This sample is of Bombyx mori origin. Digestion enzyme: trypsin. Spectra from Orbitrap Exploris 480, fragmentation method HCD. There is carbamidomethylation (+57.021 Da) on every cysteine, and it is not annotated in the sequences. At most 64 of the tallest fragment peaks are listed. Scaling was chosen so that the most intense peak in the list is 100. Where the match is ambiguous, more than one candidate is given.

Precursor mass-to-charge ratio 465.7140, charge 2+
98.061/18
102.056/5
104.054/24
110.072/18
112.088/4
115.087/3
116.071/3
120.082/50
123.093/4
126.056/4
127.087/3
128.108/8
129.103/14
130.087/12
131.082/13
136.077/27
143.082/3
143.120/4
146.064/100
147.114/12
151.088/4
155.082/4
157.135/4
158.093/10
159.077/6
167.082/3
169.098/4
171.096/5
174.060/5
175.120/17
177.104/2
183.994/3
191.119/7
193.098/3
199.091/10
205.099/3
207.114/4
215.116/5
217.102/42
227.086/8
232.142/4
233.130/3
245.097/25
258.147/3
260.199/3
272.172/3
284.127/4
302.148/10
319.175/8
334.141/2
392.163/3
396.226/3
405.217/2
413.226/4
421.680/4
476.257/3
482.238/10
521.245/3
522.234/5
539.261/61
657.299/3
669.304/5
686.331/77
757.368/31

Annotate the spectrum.
146.064 a1, 686.331 y6, 539.261 y5, 120.082 immonium F, 217.102 a2, 757.368 y7, 136.077 immonium Y, 245.097 b2, 104.054 immonium M, 175.120 y1, 302.148 y3-NH3, 482.238 y4, 158.093 y1-NH3, 227.086 b2-H2O, 319.175 y3, 215.116 y2-NH3, 174.060 b1, 522.234 y5-NH3, 669.304 y6-NH3, 112.088 immonium R-NH3, 232.142 y2, 205.099 internal FG, 521.245 y5-H2O, 392.163 b3, 177.104 internal FG-CO

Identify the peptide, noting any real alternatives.
[Acetyl]-MAFGYSGR
Chance of being right: 85%
Alternative assignments: none in contention

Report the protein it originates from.
30K protein 3 (H9B436), residues 233 to 240; the same sequence is also encoded elsewhere (other genes: 1).

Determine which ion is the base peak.
m/z 146.064 corresponds to a1, i.e. the first residue (M), charge 1+, minus CO.

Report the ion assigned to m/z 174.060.
It is b1 at m/z 174.060: the first residue (M), charge 1+.